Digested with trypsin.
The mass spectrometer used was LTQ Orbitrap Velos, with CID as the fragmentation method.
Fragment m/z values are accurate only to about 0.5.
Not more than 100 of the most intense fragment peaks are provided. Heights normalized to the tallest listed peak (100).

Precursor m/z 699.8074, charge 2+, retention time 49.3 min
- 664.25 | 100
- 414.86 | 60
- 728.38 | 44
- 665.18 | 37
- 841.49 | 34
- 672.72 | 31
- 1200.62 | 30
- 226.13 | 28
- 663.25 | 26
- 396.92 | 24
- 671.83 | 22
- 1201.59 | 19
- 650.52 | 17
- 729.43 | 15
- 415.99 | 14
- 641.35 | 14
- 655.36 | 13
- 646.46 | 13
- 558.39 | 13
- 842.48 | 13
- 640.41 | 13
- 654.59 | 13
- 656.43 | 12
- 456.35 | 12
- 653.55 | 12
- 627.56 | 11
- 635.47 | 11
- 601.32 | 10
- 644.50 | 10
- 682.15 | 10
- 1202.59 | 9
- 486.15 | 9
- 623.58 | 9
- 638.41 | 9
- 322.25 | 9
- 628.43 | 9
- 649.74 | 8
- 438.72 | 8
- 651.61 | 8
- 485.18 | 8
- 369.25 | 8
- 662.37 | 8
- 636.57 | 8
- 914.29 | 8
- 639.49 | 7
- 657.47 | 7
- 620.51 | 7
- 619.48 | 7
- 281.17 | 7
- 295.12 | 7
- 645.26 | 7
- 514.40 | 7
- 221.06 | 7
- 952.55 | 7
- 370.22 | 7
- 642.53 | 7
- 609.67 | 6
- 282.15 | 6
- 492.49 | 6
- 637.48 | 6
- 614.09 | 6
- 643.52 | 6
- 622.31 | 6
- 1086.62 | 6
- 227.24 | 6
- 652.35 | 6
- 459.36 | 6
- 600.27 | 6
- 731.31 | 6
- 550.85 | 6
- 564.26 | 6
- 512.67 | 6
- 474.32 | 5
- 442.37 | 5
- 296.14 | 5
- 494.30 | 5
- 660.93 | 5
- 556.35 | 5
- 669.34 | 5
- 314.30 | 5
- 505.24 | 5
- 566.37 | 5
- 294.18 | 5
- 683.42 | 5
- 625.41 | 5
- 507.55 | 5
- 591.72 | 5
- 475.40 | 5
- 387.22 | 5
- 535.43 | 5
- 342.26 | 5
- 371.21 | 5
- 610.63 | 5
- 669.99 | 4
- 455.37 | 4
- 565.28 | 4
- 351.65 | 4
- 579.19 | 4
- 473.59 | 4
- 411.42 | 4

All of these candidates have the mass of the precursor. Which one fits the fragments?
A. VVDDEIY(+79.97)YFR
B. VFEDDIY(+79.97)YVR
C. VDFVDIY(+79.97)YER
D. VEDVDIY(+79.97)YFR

(A)
Match counts for b and y ions: 11 for A, 3 for B, 1 for C and 7 for D.

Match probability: 85%
Other possibilities: VVDDEIYY(+79.97)FR (10%)
Peaks accounted for for the first candidate:
728.38 y4
841.49 y5
1200.62 y8
1201.59 y8 isotope
650.52 y9^2
729.43 y4 isotope
558.39 b5
842.48 y5 isotope
653.55 b6-H2O
486.15 y6^2
322.25 y2
485.18 y3
952.55 y6-H2O
314.30 b3
411.42 b4-H2O